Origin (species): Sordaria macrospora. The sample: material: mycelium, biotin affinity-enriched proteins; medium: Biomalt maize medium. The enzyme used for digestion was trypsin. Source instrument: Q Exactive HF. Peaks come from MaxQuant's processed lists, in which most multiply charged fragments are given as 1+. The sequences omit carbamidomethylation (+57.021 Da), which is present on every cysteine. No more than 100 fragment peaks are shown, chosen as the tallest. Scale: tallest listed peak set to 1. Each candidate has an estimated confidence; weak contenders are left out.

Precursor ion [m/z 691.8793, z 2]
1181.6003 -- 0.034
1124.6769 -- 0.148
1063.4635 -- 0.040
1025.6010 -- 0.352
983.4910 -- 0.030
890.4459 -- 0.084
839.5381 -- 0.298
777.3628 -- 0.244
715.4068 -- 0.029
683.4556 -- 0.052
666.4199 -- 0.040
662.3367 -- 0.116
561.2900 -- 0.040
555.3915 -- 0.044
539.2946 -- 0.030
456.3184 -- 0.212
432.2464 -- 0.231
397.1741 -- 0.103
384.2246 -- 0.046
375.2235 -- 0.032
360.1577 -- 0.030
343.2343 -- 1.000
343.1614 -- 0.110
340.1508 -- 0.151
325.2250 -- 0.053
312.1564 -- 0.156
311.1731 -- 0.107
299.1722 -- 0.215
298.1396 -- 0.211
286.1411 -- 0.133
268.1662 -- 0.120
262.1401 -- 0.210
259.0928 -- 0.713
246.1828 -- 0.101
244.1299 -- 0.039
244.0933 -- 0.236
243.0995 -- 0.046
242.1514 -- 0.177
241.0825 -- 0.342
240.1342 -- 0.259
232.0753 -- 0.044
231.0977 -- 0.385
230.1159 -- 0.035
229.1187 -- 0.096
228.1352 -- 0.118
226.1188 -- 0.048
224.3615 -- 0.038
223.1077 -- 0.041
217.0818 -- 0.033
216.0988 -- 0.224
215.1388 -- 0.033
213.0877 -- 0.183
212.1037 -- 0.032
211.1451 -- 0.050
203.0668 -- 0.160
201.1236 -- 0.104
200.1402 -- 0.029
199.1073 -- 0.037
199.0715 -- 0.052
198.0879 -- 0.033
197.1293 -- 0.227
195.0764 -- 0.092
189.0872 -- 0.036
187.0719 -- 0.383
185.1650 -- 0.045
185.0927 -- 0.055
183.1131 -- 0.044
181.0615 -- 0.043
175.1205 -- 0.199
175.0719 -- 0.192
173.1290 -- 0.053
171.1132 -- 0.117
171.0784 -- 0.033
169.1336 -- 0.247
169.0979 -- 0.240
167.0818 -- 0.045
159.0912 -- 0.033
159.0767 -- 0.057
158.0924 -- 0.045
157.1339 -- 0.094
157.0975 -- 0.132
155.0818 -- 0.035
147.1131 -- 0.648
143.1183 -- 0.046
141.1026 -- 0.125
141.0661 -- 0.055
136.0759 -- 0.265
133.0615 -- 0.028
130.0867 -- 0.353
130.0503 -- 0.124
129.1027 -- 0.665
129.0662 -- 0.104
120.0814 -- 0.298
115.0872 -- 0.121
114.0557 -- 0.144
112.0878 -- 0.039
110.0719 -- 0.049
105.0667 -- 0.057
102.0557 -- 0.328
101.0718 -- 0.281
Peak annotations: y1 = 147.1131 | y2 = 246.1828 | y3 = 343.2343 | y4 = 456.3184 | y5 = 555.3915 | y6 = 683.4556 | y8 = 839.5381 | y10 = 1025.6010 | y11 = 1124.6769 | b2 = 259.0928 | y1-H2O = 129.1027 | y1-NH3 = 130.0867 | y3-H2O = 325.2250 | y6-NH3 = 666.4199 | b2-H2O = 241.0825 | b3-H2O = 340.1508 | b4-H2O = 397.1741 | a1 = 102.0557 | a2 = 231.0977 | internal-GEG = 244.0933 | internal-EVG = 286.1411 | internal-VGEG = 343.1614 | internal-GVQV = 384.2246 | imm(Q) = 101.0718
Candidate peptides:
1) EEVGEGVQVLPVK (0.99)
Monoisotopic mass: 1381.7453 Da
Precursor mass error: -0.9 ppm
Matched intensity: 47%
From protein: Oxidoreductase (SMACR_03789, A0A8S9A365)
Protein's organism: Sordaria macrospora
Stretches of unproven order: G4-E5, G6-V7